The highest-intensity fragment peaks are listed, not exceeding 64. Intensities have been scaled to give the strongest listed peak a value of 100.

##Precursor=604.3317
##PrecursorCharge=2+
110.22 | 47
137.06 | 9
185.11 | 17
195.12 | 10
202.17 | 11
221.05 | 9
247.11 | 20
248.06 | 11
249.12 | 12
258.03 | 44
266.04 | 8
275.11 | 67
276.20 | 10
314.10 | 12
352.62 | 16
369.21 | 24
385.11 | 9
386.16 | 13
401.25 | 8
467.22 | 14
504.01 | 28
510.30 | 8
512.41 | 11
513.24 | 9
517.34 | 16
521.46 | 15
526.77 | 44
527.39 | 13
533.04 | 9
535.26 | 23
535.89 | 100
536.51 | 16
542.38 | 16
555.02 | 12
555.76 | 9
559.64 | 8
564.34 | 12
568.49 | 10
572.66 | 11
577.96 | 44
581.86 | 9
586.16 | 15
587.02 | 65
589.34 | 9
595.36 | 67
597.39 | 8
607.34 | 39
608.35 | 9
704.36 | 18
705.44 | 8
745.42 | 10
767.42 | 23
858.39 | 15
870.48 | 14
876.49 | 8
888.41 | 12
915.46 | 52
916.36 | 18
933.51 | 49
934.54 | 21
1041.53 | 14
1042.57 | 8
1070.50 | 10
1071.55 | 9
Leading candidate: HHGLVER[Label:13C(6)15N(4)]PSR[Label:13C(6)15N(4)]
How sure: secure
Modifications: a heavy SILAC label on R7 and a heavy SILAC label on R10
Chemical formula: C38[13C]12H82N12[15N]8O14
Calculated mass: 1206.6485 Da
Precursor error: +0.3 ppm
Explained intensity: 37%
Protein match: CREB-regulated transcription coactivator 3 (CRTC3, Q6UUV7)
Protein positions: 91-100
Species: Homo sapiens
Measured neutral mass: 1206.649 Da
Order taken from the database: L4-E6, P8-S9
Annotation:
185.11: y(1)
247.11: a(2)
275.11: b(2)
314.10: b(3)-H2O
369.21: y(3)
467.22: y(8)++
512.41: b(9)++
517.34: y(4)-H2O
535.26: y(4)
535.89: y(9)++
595.36: precursor-H2O++
745.42: y(6)-H2O
876.49: y(7)
933.51: y(8)
934.54: y(8) 13C
1070.50: y(9)
1071.55: y(9) 13C

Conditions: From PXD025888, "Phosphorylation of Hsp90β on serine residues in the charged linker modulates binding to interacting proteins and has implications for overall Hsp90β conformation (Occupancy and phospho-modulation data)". The sample is from Homo sapiens. Data were collected on Orbitrap Fusion. Expect fragment mass errors of up to 0.5 m/z.